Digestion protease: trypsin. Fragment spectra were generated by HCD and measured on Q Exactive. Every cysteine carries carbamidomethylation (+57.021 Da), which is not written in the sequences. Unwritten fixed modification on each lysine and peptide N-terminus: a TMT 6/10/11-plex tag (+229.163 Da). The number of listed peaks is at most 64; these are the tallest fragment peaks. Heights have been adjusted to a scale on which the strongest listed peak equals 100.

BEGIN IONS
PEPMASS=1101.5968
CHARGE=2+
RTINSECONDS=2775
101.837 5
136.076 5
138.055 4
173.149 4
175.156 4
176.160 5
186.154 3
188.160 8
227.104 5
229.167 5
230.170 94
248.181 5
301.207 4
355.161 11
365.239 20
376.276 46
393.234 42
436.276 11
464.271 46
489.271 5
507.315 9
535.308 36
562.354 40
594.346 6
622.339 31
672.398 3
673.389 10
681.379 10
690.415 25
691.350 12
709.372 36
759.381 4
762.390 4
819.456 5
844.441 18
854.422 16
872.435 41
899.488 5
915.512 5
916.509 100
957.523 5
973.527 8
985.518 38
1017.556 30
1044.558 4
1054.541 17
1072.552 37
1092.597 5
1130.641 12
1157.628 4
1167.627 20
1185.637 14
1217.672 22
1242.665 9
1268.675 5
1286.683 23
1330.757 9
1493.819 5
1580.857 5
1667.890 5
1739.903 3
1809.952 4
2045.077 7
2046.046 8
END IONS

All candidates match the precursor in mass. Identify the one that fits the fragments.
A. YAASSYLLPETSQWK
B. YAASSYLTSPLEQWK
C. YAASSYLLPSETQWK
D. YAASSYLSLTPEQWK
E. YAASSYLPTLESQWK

Option: D; peptide: YAASSYLSLTPEQWK. Matched ions (b and y): 16 for A, 17 for B, 16 for C, 23 for D and 16 for E.

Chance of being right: 0.99
What each peak is: Imm-Y 136.076 | internal PE 227.104 | cleaved tag 230.170 | internal PEQ 355.161 | a1+ 365.239 | y1+ 376.276 | b1+ 393.234 | a2+ 436.276 | b2+ 464.271 | a3+ 507.315 | b3+ 535.308 | y2+ 562.354 | a4+ 594.346 | b4+ 622.339 | y3-H2O+ 672.398 | y3-NH3+ 673.389 | a5+ 681.379 | y3+ 690.415 | b5+ 709.372 | y4+ 819.456 | a6+ 844.441 | b6-H2O+ 854.422 | b6+ 872.435 | y5-NH3+ 899.488 | y5+ 916.509 | a7+ 957.523 | b7+ 985.518 | y6+ 1017.556 | a8+ 1044.558 | b8-H2O+ 1054.541 | b8+ 1072.552 | precursor-H2O++ 1092.597 | y7+ 1130.641 | b9-H2O+ 1167.627 | b9+ 1185.637 | y8+ 1217.672 | b10-H2O+ 1268.675 | b10+ 1286.683 | y9+ 1330.757 | y10+ 1493.819 | y11+ 1580.857 | y12+ 1667.890 | y14+ 1809.952